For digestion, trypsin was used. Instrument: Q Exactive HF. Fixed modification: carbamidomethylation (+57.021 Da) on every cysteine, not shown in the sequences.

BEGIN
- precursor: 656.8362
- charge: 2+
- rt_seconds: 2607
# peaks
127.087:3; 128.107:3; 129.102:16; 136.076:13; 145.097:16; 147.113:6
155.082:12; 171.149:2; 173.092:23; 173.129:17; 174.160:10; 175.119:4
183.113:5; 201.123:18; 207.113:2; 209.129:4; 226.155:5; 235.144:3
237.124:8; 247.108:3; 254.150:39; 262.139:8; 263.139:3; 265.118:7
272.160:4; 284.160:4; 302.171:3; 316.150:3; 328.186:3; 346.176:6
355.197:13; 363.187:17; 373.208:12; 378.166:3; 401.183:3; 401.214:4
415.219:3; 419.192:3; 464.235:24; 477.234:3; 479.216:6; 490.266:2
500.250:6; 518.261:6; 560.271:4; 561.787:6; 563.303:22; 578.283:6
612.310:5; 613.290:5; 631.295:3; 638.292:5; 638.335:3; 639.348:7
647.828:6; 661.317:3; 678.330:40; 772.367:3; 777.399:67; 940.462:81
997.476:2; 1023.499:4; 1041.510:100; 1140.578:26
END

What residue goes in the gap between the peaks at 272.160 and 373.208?
The gap amounts to 101.048; the matching residue is threonine (T) at residue mass 101.048.

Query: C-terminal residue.
Lysine, written K.

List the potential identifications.
ATVTYVDVTTDK
Conf.: 99%
Not ruled out: n/a

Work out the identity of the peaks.
147.113 = y(1), 262.139 = y(2), 363.187 = y(3), 464.235 = y(4), 563.303 = y(5), 678.330 = y(6), 777.399 = y(7), 940.462 = y(8), 1041.510 = y(9), 1140.578 = y(10), 173.092 = b(2), 272.160 = b(3), 373.208 = b(4), 129.102 = y(1)-H2O, 1023.499 = y(9)-H2O, 561.787 = y(10)-H2O^2+, 612.310 = y(11)-H2O^2+, 155.082 = b(2)-H2O, 254.150 = b(3)-H2O, 355.197 = b(4)-H2O, 518.261 = b(5)-H2O, 145.097 = a(2), 647.828 = parent-H2O^2+, 173.129 = internal-TV-CO, 183.113 = internal-TV-H2O, 201.123 = internal-TV, 235.144 = internal-YV-CO, 237.124 = internal-TY-CO, 247.108 = internal-TY-H2O, 263.139 = internal-YV, 265.118 = internal-TY, 284.160 = internal-TVT-H2O, 302.171 = internal-TVT, 316.150 = internal-DVT, 378.166 = internal-YVD, 415.219 = internal-VDVT, 477.234 = internal-YVDV, 479.216 = internal-TYVD, 136.076 = immonium Y

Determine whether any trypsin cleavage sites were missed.
Zero.

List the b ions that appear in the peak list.
b2, b3 and b4.

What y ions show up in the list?
y1, y2, y3, y4, y5, y6, y7, y8, y9 and y10.